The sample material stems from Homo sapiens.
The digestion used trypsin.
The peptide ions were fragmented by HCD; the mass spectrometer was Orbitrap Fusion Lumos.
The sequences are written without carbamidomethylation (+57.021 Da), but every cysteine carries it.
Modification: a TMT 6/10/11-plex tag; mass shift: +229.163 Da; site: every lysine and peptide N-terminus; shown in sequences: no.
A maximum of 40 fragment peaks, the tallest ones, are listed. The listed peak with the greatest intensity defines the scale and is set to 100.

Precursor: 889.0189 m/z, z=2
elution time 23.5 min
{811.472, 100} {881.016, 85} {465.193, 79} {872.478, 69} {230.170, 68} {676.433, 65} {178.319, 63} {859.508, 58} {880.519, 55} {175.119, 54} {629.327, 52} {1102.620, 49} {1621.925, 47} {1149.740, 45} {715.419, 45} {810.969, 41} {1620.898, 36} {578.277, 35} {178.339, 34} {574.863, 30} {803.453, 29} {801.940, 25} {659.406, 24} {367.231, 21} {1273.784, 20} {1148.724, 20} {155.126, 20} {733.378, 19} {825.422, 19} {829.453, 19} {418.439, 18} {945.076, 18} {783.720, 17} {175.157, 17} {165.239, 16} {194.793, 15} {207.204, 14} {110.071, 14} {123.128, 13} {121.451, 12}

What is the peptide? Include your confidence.
HFDKDKSGR
Chance of being right: 0.95

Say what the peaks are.
110.071: imm. H, 175.119: y1, 230.170: intact tag, 367.231: b1, 574.863: y6++, 629.327: b3, 659.406: y4-NH3, 676.433: y4, 1148.724: y6